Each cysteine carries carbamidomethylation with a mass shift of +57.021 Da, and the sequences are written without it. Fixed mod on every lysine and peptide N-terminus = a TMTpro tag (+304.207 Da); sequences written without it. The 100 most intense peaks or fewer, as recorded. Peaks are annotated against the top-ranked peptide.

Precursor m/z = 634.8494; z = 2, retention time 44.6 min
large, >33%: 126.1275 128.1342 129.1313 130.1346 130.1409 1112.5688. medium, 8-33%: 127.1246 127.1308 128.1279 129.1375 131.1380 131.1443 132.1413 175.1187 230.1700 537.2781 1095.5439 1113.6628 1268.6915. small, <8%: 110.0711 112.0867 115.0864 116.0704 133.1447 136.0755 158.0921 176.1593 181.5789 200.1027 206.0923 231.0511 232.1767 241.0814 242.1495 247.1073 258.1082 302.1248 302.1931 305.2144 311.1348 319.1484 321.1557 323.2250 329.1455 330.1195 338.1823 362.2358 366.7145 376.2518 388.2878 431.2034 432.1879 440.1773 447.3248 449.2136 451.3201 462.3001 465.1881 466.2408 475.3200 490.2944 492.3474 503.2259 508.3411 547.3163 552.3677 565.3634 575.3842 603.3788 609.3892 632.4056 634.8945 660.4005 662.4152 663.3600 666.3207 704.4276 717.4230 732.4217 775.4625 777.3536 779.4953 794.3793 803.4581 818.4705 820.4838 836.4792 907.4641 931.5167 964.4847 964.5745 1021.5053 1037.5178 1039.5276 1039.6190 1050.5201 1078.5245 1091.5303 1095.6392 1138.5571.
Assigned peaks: 130.1346 reporter ion, 129.1313 reporter ion, 128.1342 reporter ion, 130.1409 reporter ion, 126.1275 reporter ion, 131.1380 reporter ion, 128.1279 reporter ion, 132.1413 reporter ion, 127.1246 reporter ion, 127.1308 reporter ion, 131.1443 reporter ion, 129.1375 reporter ion, 1268.6915 parent, 175.1187 y1, 537.2781 y4, 732.4217 b4, 305.2144 cleaved tag, 362.2358 b1, 475.3200 b2, 603.3788 b3, 803.4581 b5, 321.1557 y2-NH3, 158.0921 y1-NH3, 136.0755 imm Y, 931.5167 b6, 338.1823 y2, 666.3207 y5, 704.4276 a4, 794.3793 y6, 907.4641 y7, 112.0867 imm R-NH3, 447.3248 a2, 575.3842 a3, 466.2408 y3, 777.3536 y6-NH3, 449.2136 y3-NH3, 133.1447 reporter ion, 775.4625 a5
Best hit: GLQEAQYR
Confidence: 99%
Formula: C49[13C]7H90N14[15N]2O17
Monoisotopic mass: 1267.6845 Da
Error: -0.2 ppm
Intensity explained: 65%
Species: Mus musculus
Measured neutral mass: 1267.684 Da
Residues the ladder does not order: none

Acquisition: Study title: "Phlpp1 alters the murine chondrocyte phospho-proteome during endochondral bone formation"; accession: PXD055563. This one is from Mus musculus. Sample details: material: chondrocytes; extract: total protein (unenriched); fraction: 09. The protein sample was treated with trypsin for digestion. The mass spectrometer used for acquisition was Orbitrap Fusion Lumos.